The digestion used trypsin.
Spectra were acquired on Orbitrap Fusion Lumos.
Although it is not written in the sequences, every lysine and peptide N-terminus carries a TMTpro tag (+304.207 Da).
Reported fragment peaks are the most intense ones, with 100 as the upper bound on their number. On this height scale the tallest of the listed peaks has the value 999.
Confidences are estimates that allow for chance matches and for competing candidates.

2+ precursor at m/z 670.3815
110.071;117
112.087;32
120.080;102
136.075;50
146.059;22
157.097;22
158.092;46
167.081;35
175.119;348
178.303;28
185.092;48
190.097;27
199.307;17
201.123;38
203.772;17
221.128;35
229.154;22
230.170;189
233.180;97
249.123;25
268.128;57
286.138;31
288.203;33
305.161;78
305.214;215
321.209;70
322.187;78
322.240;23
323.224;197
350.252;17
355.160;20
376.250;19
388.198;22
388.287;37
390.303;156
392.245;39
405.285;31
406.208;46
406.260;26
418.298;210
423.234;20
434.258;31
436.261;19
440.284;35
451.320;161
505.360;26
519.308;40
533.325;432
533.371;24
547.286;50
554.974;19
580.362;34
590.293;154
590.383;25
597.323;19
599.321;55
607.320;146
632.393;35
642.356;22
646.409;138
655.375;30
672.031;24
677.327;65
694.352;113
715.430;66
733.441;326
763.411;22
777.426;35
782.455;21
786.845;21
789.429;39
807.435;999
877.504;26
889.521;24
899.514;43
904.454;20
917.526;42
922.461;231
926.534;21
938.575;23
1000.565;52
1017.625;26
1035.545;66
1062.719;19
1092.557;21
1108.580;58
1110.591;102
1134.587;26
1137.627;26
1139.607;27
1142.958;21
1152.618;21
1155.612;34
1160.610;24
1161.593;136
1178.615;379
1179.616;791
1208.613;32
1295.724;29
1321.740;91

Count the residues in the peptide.
Length: 9 residues.

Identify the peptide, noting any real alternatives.
1. IDISPSTFR, firm, 99%

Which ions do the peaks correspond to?
R-NH3 immonium (112.087), F immonium (120.080), int. SP-CO (157.097), y1-NH3 (158.092), int. SP-H2O (167.081), y1 (175.119), int. SP (185.092), int. IS (201.123), int. TF-CO (221.128), int. TF (249.123), int. PST-H2O (268.128), int. PST (286.138), y2-NH3 (305.161), tag ion (305.214), y2 (322.187), a1 (390.303), y3-NH3 (406.208), b1 (418.298), y3 (423.234), b2 (533.325), y5-NH3 (590.293), y5 (607.320), b3 (646.409), y6-NH3 (677.327), y6 (694.352), b4-H2O (715.430), b4 (733.441), y7-H2O (789.429), y7 (807.435), b6-H2O (899.514), y8-H2O (904.454), b6 (917.526), y8 (922.461), b7-H2O (1000.565)

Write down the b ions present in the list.
b1, b2, b3, b4 and b6.

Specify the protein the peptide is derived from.
Thyroid hormone receptor-associated protein 3 (Thrap3, Q569Z6), residues 676 to 684.